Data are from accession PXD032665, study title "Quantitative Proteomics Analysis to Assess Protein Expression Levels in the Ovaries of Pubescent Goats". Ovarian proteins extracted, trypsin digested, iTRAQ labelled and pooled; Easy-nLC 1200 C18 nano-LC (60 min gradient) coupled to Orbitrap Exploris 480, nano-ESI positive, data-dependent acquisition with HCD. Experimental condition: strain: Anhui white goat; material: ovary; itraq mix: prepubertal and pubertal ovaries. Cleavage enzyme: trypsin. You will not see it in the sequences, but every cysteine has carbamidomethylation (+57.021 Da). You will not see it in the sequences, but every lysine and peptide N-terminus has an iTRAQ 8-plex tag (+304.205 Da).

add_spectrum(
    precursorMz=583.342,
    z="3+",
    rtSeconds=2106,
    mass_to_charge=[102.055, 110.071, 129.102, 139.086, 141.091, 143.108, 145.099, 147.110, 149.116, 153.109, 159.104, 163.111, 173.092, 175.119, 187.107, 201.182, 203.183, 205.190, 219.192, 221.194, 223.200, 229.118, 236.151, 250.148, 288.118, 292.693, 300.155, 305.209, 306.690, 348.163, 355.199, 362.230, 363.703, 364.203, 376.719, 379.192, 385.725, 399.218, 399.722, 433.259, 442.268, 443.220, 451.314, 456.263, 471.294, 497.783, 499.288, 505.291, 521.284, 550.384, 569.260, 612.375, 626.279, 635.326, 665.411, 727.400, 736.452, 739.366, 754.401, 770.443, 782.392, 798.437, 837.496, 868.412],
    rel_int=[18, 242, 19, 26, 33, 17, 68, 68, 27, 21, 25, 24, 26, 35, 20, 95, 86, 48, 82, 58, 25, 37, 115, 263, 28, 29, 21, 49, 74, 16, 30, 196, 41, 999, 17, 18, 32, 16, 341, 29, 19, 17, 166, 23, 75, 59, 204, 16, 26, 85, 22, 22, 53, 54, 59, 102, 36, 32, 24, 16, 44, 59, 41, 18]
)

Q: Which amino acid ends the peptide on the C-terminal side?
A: Lysine, i.e. K.

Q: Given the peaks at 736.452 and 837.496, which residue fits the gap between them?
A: The gap equals 101.044 and corresponds to threonine (T), which has a residue mass of 101.048.

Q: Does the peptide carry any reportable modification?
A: The answer is no.

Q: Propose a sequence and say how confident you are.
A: GHLDALTADVK [99%]

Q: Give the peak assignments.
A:
m/z 364.203: b4++
m/z 399.722: b5++
m/z 250.148: b2++
m/z 110.071: Imm-H
m/z 499.288: b2
m/z 362.230: b1
m/z 451.314: y1
m/z 727.400: b4
m/z 550.384: y2
m/z 471.294: a2
m/z 306.690: b3++
m/z 665.411: y3
m/z 798.437: b5
m/z 497.783: b7-H2O++
m/z 305.209: tag ion
m/z 837.496: y5
m/z 229.118: internal-LD
m/z 736.452: y4
m/z 355.199: b4-H2O++
m/z 288.118: internal-TAD
m/z 173.092: internal-TA
m/z 456.263: b6++
m/z 612.375: b3
m/z 300.155: internal-LDA
m/z 770.443: a5